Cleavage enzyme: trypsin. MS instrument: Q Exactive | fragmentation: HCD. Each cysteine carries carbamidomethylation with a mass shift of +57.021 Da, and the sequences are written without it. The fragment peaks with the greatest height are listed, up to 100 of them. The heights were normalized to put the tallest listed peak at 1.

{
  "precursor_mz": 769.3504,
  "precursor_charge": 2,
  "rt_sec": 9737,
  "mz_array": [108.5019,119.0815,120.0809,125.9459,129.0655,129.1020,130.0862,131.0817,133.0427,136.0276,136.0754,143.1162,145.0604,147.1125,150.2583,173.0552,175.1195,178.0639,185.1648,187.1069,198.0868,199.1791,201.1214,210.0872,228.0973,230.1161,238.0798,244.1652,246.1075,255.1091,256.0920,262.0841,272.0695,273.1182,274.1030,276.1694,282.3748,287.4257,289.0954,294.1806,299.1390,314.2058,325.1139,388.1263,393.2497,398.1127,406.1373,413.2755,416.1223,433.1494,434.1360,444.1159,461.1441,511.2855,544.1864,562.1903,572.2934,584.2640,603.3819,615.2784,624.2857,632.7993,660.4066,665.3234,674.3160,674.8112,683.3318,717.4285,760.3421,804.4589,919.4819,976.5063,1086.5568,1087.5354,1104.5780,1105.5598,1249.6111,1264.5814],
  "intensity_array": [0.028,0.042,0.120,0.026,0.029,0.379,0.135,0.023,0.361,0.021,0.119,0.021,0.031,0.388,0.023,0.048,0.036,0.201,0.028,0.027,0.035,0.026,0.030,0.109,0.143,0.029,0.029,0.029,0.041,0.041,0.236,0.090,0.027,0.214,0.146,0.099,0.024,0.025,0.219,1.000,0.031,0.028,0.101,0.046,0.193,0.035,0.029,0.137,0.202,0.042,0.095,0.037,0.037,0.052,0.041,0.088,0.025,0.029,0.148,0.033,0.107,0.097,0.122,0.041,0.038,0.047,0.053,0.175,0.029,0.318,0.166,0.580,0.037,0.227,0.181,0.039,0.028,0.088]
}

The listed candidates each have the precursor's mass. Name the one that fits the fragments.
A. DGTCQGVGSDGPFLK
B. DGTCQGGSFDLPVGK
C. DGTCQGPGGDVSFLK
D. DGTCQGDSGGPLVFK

Answer: D

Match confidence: very strong
Peak identities: 294.1806 y2+, 976.5063 y10+, 147.1125 y1+, 129.1020 y1-H2O+, 133.0427 immonium C(cam), 804.4589 y8+, 256.0920 b3-H2O+, 1087.5354 y11-NH3+, 289.0954 internal CQ, 416.1223 b4-H2O+, 393.2497 y3+, 1104.5780 y11+, 717.4285 y7+, 919.4819 y9+, 603.3819 y5+, 274.1030 b3+, 130.0862 y1-NH3+, 660.4066 y6+, 120.0809 immonium F, 624.2857 y12-NH3++, 276.1694 y2-H2O+, 632.7993 y12++, 434.1360 b4+, 262.0841 internal TC, 562.1903 b5+, 1264.5814 y12+, 683.3318 y13++, 173.0552 b2+, 674.8112 y13-NH3++, 544.1864 b5-H2O+, 246.1075 a3+, 674.3160 y13-H2O++, 461.1441 internal CQGD, 1086.5568 y11-H2O+, 145.0604 a2+, 760.3421 parent-H2O++, 406.1373 a4+